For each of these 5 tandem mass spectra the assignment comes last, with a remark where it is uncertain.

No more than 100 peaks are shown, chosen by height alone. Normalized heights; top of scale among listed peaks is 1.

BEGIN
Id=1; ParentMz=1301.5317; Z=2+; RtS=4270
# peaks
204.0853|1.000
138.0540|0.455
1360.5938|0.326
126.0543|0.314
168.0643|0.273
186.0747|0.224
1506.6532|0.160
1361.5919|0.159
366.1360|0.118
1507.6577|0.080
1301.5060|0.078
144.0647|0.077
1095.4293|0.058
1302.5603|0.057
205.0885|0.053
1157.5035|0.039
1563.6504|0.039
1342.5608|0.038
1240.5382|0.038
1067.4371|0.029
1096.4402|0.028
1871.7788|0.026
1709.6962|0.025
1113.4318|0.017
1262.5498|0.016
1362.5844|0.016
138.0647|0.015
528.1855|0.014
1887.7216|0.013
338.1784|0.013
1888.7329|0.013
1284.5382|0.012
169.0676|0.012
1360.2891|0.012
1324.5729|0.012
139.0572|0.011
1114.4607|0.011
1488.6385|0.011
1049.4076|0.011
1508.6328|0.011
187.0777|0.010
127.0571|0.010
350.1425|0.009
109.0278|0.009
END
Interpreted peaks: none
Putative peptide: none found

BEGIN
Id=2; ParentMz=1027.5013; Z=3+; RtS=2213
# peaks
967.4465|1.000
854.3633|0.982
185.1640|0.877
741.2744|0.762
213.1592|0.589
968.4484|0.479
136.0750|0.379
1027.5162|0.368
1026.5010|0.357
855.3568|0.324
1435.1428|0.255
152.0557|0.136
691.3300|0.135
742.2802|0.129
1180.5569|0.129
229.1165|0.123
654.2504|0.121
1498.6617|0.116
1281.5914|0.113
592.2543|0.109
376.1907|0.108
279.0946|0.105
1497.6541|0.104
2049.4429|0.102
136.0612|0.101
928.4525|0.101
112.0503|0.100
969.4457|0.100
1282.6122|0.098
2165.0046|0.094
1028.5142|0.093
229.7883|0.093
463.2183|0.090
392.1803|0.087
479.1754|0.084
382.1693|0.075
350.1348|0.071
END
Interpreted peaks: none
Putative peptide: no confident match

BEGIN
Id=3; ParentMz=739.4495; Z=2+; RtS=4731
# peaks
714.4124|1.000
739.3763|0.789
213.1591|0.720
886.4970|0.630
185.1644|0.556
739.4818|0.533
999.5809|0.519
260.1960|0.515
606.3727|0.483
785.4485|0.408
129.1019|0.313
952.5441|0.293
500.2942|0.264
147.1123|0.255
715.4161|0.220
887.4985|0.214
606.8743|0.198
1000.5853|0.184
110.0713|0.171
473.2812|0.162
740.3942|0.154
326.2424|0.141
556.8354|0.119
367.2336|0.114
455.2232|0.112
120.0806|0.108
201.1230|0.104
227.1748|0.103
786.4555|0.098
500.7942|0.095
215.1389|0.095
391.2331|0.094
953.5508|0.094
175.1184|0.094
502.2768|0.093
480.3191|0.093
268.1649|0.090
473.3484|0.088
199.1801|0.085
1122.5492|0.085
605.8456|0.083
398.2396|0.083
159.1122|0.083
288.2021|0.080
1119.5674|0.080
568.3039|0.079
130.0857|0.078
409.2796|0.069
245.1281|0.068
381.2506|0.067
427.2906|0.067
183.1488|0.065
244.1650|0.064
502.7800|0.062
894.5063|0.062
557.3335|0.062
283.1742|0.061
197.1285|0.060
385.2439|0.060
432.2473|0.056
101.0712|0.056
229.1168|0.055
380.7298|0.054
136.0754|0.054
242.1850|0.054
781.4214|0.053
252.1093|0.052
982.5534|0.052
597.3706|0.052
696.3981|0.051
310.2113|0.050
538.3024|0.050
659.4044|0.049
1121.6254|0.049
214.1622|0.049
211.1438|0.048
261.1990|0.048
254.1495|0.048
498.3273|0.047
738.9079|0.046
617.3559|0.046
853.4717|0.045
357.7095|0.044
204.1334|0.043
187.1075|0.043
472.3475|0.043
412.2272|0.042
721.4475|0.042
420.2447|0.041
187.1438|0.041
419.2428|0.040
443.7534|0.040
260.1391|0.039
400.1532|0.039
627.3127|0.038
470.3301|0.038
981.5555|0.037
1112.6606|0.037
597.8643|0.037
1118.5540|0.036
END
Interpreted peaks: none
Putative peptide: no reliable match

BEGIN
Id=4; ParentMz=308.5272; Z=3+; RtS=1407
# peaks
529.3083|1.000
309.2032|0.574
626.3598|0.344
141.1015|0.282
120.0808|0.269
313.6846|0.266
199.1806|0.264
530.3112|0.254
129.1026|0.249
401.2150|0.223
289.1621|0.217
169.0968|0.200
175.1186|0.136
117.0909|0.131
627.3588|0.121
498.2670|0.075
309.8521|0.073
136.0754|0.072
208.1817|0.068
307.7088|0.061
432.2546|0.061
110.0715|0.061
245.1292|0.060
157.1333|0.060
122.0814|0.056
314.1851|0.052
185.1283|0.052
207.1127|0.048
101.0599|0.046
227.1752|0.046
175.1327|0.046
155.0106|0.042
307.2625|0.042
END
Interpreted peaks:
- y4+, 498.2670
- y5+, 626.3598
- y5++, 313.6846
- b2+, 227.1752
- y1-H2O+, 129.1026
- a2+, 199.1806
- imm(H), 110.0715
- y5++ isotope, 314.1851
- y5+ isotope, 627.3588
Putative peptide: LIAKHVDK (uncertain)

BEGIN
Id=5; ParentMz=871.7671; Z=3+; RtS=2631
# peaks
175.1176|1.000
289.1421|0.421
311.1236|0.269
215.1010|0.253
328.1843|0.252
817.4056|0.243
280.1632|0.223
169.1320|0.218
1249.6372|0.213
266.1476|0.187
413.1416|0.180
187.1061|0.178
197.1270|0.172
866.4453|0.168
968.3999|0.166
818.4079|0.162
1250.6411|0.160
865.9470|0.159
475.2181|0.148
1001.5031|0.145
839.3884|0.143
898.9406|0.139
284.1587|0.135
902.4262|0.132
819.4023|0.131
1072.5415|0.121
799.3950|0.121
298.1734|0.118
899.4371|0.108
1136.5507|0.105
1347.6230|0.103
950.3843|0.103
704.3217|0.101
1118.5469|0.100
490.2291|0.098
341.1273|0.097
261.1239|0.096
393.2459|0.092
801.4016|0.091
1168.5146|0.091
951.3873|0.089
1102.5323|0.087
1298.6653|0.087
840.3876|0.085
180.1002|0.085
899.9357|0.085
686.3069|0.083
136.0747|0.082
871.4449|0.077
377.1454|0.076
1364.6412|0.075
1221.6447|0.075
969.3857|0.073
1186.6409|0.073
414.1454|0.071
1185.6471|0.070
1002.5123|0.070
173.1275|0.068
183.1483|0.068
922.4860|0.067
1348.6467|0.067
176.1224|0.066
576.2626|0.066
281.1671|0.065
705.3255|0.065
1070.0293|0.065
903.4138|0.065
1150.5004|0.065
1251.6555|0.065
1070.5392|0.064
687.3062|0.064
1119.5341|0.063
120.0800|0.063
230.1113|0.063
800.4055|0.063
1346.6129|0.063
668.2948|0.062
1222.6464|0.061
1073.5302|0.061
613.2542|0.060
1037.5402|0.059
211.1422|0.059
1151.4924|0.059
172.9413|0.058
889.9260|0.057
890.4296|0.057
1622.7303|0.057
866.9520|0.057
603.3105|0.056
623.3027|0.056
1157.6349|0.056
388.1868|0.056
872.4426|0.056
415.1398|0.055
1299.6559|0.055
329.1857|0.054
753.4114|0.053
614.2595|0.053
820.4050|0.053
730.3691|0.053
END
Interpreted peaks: none
Putative peptide: no reliable match

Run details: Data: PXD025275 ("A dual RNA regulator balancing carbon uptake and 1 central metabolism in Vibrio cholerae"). Source species: Vibrio cholerae O1 biovar El Tor str. N16961. The peptides come from proteins digested with trypsin. Note that the data were acquired on Q Exactive Plus with HCD fragmentation.